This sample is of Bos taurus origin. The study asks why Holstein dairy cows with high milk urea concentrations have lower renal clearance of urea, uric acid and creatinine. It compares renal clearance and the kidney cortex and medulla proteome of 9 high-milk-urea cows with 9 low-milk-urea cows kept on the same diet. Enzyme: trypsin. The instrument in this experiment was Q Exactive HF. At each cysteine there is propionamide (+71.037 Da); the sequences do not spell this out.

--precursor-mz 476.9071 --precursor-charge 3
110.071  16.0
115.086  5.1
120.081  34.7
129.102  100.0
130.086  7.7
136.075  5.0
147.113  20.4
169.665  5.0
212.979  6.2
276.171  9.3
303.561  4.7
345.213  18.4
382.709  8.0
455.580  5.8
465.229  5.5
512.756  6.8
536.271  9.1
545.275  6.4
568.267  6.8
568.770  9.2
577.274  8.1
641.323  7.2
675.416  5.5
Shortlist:
#1 FKESM[Oxidation]DTTKPTK (99%)
Error: +2.0 ppm
Share of listed intensity explained: 76%
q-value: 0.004
Taxon: Bos taurus
Observed mass: 1427.699 Da
Peak labels:
147.113: y1
345.213: y3
512.756: y9^2
577.274: y10^2
641.323: y11^2
276.171: b2
129.102: y1-H2O
130.086: y1-NH3
545.275: y10-CH4SO^2
568.267: y10-H2O^2
568.770: y10-NH3^2
120.081: immonium F